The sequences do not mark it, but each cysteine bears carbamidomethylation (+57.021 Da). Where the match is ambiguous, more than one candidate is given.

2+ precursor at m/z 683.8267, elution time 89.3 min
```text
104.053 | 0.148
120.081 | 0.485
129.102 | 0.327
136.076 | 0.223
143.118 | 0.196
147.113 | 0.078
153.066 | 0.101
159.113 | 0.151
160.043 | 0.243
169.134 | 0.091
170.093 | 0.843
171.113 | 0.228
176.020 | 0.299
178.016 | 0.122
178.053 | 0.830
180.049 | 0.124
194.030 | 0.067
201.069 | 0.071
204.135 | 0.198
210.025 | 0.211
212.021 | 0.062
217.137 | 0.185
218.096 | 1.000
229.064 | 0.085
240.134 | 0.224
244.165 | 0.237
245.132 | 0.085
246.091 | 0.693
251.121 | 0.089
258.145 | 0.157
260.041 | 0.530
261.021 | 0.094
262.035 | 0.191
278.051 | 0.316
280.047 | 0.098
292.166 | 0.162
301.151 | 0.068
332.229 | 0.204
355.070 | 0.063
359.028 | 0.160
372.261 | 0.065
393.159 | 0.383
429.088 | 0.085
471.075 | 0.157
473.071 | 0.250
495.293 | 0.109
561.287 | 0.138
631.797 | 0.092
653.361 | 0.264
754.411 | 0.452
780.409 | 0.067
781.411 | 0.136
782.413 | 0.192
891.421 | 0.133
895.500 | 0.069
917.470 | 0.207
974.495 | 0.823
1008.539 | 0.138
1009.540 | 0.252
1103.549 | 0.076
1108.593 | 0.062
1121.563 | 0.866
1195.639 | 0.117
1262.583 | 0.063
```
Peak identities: y1 +K 147.113 | y2 +G 204.135 | y3 +K 332.229 | y4 +Y 495.293 | y6 +GT 653.361 | y7 +T 754.411 | y8 +Y 917.470 | y9 +G 974.495 | y10 +F 1121.563 | y10(2+) 561.287 | b2 +NM 246.091 | b3 +F 393.159 | y1-H2O 129.102 | y10-H2O 1103.549 | b2-NH3 229.064 | a2 218.096 | internal YK 292.166 | immonium M 104.053 | immonium F 120.081 | immonium Y 136.076
Assignment: NMFGYTGTYKGK (0.99)
Modifications: none; Chemical formula: C62H91N15O18S; Mass error: +0.1 ppm; Explained intensity: 46%; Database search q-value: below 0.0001; Neutral mass: 1365.639 Da; Residues whose order the peaks leave open: N1-M2, G7-T8

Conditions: The sample was sourced from Staphylococcus aureus. Conditions of this sample: material: cytoplasmic proteins; method: label-free nanoLC-MS/MS. Enzyme used for proteolysis: trypsin.